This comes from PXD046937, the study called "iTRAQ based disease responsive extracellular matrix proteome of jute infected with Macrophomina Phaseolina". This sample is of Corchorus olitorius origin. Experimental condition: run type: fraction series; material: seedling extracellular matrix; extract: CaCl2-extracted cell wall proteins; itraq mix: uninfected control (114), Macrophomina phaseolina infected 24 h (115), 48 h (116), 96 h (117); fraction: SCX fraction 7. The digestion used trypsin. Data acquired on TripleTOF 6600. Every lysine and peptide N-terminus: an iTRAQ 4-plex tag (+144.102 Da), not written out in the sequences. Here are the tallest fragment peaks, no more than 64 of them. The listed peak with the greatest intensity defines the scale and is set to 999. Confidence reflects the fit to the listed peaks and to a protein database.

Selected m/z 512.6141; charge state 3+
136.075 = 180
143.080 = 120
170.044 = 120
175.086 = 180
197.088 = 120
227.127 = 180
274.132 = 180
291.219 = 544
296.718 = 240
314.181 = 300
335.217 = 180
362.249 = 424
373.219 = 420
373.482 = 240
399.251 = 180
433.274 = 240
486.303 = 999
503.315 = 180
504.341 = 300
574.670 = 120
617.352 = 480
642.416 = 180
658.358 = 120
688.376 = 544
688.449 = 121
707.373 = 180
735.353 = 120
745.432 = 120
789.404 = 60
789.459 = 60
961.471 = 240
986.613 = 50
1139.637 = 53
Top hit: LDLMATDGAAAAK
P(correct): 99%
Also possible: none in contention
Theoretical neutral mass: 1534.8269 Da
Precursor mass error: -4.2 ppm
Matched intensity: 56%
Cleavages seen: 10 of 12
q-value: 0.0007
Organism: Corchorus olitorius
Order not shown by the fragments: L1-D2, D7-G8
Fragment annotation:
291.22 y1
362.25 y2
433.27 y3
504.34 y4
373.22 b2
486.30 b3
617.35 b4
688.38 b5
789.40 b6
961.47 b8
143.08 internal-AA